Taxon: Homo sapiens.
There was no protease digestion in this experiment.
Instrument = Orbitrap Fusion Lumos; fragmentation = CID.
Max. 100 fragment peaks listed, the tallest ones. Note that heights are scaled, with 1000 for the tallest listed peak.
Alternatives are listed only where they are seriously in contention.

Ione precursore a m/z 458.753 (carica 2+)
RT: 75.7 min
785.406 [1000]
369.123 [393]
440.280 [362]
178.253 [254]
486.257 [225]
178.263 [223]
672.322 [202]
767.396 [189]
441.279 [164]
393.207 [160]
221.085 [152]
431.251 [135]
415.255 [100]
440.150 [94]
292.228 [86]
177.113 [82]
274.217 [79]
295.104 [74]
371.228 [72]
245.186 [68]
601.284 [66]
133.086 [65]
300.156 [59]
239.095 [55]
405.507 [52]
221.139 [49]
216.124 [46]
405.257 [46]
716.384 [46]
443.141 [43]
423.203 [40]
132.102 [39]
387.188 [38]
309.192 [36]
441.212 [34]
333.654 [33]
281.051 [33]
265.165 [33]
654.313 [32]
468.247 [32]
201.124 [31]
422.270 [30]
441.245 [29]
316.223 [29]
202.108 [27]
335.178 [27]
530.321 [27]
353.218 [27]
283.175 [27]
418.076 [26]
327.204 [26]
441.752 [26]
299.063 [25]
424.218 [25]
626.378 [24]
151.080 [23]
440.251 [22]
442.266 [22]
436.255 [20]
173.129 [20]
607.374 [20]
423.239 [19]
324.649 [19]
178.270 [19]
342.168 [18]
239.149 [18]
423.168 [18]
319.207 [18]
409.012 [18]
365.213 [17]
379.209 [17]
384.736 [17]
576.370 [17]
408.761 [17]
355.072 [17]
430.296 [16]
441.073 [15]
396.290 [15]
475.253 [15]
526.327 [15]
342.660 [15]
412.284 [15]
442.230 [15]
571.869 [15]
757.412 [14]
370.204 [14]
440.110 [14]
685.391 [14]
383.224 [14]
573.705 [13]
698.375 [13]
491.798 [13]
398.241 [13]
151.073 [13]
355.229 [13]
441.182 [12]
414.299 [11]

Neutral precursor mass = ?
By the relation M = (m/z − 1.00728) × 2, M is 915.491 Da.

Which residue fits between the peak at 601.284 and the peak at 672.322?
Gap of 71.038 observed, consistent with residue mass 71.037 for alanine (A).

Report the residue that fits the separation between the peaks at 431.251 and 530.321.
For a gap of 99.070, the match is valine (V), with residue mass 99.068.

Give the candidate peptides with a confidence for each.
SLADVDAIL (secure)

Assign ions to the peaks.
{"132.102": "y1", "173.129": "a2", "201.124": "b2", "245.186": "y2", "300.156": "int. LAD", "316.223": "y3", "387.188": "b4", "431.251": "y4", "468.247": "b5-H2O", "486.257": "b5", "530.321": "y5", "601.284": "b6", "654.313": "b7-H2O", "672.322": "b7", "698.375": "y7-H2O", "716.384": "y7", "757.412": "a8", "767.396": "b8-H2O", "785.406": "b8"}

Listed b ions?
b2, b4, b5, b6, b7 and b8.

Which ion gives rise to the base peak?
m/z 785.406, ion b8, the first 8 residues (SLADVDAI), charge 1+.

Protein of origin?
Laminin subunit beta-2 (LAMB2, P55268), residues 1565 to 1573.

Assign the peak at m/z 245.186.
m/z: 245.186 | Ion: y2 | Description: the last 2 residues (IL), charge 1+